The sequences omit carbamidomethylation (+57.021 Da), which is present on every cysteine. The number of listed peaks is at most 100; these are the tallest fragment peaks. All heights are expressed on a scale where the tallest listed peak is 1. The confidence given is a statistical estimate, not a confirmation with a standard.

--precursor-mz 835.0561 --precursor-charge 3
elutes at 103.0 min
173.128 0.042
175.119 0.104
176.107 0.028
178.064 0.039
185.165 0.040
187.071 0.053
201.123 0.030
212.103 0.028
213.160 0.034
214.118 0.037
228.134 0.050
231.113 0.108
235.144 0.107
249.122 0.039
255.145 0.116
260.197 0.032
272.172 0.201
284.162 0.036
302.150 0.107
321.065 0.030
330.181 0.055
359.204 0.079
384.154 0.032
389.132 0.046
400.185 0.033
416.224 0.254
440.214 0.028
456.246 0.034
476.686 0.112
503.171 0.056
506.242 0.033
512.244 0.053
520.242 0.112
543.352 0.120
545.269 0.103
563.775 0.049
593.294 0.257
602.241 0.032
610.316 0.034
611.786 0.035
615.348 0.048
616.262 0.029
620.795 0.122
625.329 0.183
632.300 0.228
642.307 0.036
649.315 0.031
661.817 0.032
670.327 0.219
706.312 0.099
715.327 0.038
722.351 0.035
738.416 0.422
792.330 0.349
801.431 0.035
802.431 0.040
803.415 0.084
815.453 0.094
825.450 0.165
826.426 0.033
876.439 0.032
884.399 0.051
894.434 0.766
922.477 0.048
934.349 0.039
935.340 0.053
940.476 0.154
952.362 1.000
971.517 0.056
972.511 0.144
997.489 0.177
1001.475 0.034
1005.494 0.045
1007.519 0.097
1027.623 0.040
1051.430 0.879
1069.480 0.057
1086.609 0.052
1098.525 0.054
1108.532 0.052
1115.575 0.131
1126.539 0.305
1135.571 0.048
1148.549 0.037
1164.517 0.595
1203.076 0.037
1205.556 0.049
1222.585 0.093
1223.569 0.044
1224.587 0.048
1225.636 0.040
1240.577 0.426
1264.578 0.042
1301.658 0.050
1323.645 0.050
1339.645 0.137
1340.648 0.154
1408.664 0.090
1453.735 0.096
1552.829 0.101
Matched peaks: y1 +R (175.119) | y2 +P (272.172) | y3 +S (359.204) | y4 +G (416.224) | y5 +E (545.269) | y6 +S (632.300) | y7 +C (792.330) | y8 +C (952.362) | y8++ (476.686) | y9 +V (1051.430) | y10 +L (1164.517) | b5 (512.244) | b6 +I (625.329) | b7 +I (738.416) | b8 +S (825.450) | b9 +D (940.476) | b10 +G (997.489) | b11 +E (1126.539) | b11++ (563.775) | b12 +N (1240.577) | b12++ (620.795) | b13 +V (1339.645) | b13++ (670.327) | y2-NH3 (255.145) | y8-H2O (934.349) | y8-NH3 (935.340) | b11-H2O (1108.532) | b12-H2O (1222.585) | b12-NH3 (1223.569) | b12-H2O++ (611.786) | b13-NH3++ (661.817) | int. IS-CO (173.128) | int. VL-CO (185.165) | int. GE (187.071) | int. IS (201.123) | int. PN (212.103) | int. VL (213.160) | int. NV (214.118) | int. GPND (384.154) | int. SDGE (389.132) | int. GENV (400.185) | int. PNDI (440.214) | int. NDII (456.246) | b13 iso1 (1340.648)
Best candidate: KGPNDIISDGENVLVCCSEGSPR 99%
Formula: C101H167N31O39S2; Calculated monoisotopic mass: 2502.1479 Da; Organism: Mytilus edulis; Observed mass: 2502.146 Da

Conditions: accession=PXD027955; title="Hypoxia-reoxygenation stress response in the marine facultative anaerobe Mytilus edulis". This one is from Mytilus edulis. The sample: material: digestive gland mitochondria; extract: phosphoprotein enrichment; treatment: hypoxia-reoxygenation (10 min anoxia, 15 min reoxygenation). The enzyme used for digestion was trypsin. Acquired on Q Exactive.